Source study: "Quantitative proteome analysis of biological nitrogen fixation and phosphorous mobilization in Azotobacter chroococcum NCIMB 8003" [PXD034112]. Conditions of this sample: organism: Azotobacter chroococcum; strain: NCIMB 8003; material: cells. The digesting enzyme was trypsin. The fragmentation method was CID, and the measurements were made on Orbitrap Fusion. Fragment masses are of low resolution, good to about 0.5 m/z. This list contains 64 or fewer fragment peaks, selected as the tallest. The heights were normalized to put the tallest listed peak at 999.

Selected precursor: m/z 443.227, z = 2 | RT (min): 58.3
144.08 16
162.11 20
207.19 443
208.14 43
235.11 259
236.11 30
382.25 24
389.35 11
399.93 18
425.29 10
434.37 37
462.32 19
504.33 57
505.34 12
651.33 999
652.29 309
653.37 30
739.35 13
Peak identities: 207.19 = a2+ | 235.11 = b2+ | 382.25 = b3+ | 389.35 = y3+ | 434.37 = precursor-H2O++ | 504.33 = y4+ | 505.34 = y4+ iso1 | 651.33 = y5+ | 652.29 = y5+ iso1 | 739.35 = b6+
Putative IDs:
#1 SFFDLEK - 99%
PTMs: none
Theoretical neutral mass: 884.4280 Da
Bond coverage: 4 of 6
Measured neutral mass: 884.439 Da
Residues whose order the peaks leave open: S1-F2, L5-E6